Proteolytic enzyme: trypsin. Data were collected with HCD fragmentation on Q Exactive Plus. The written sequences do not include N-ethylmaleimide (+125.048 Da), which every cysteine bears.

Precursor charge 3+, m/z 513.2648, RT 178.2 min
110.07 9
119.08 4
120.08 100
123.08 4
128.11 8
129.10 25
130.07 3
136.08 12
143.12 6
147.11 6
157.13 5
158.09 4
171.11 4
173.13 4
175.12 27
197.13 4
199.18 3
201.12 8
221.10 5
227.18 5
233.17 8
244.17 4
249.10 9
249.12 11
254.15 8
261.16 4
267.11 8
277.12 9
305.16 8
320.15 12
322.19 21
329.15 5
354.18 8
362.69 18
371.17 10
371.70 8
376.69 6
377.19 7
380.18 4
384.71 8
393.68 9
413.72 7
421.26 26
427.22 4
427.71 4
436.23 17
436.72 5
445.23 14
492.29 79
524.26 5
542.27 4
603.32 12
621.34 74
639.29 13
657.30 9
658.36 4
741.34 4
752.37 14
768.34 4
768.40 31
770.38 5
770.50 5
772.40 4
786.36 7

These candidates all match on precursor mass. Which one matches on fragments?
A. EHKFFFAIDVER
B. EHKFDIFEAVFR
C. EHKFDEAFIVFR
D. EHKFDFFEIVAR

B, peptide EHKFDIFEAVFR. The number of matched b and y ions is 3 for A, 12 for B, 8 for C and 5 for D.

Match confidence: 99%
Marked peaks: imm H 110.07, imm F 120.08, internal-AV-CO 143.12, y1-NH3+ 158.09, internal-AV 171.11, y1+ 175.12, internal-IF-CO 233.17, b2-H2O+ 249.10, internal-FE-CO 249.12, internal-IF 261.16, b2+ 267.11, internal-FE 277.12, y2-NH3+ 305.16, b5-H2O++ 320.15, y2+ 322.19, b5++ 329.15, b6-H2O++ 376.69, b3-H2O+ 377.19, y6++ 384.71, y3+ 421.26, y4+ 492.29, b4-H2O+ 524.26, b4+ 542.27, y5-H2O+ 603.32, y5+ 621.34, b5-H2O+ 639.29, b5+ 657.30, b6-H2O+ 752.37, y6+ 768.40, b6+ 770.38